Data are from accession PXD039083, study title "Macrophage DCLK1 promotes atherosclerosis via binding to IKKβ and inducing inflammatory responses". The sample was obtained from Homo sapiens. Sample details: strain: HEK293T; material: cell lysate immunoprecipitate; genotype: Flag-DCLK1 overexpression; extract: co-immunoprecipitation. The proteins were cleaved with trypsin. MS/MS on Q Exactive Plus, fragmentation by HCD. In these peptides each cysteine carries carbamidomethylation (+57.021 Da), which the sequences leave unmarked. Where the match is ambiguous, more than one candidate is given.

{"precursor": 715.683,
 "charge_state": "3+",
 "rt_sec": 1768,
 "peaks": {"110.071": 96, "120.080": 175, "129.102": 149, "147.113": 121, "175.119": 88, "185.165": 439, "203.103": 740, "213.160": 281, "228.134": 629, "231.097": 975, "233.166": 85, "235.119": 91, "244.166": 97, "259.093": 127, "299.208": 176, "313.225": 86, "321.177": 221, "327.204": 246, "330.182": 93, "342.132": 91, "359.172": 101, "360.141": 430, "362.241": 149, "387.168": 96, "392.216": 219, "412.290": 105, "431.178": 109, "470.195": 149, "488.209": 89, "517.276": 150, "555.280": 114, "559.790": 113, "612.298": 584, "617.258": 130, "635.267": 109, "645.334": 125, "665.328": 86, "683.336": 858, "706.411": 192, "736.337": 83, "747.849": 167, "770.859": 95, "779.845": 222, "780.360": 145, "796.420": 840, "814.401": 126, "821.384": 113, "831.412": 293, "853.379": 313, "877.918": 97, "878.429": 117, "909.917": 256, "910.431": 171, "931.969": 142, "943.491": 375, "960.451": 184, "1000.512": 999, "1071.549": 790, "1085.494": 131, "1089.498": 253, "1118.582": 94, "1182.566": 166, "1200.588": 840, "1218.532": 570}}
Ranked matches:
1. GGLVLFSANSNSSCM[+15.9949]ELSKK, 90%
Share of listed intensity explained: 19%
Protein match: Phosphoribosyl pyrophosphate synthase-associated protein 2 (PRPSAP2, O60256)
Location: 18-37
Protein's organism: Homo sapiens
Measured neutral mass: 2144.027 Da
Order not fixed by the main ion series: G1-L3, A8-N11, S12-L17, S18-K19
Ions assigned:
228.134,b3
853.379,y15(2+)
909.917,y16(2+)
327.204,b4
779.845,y14(2+)
299.208,a4
120.080,F immonium
747.849,y14-CH4SO(2+)
362.241,y3
129.102,y1-H2O
1085.494,y9
147.113,y1
821.384,y15-CH4SO(2+)
635.267,y11-NH3(2+)
877.918,y16-CH4SO(2+)
736.337,y13(2+)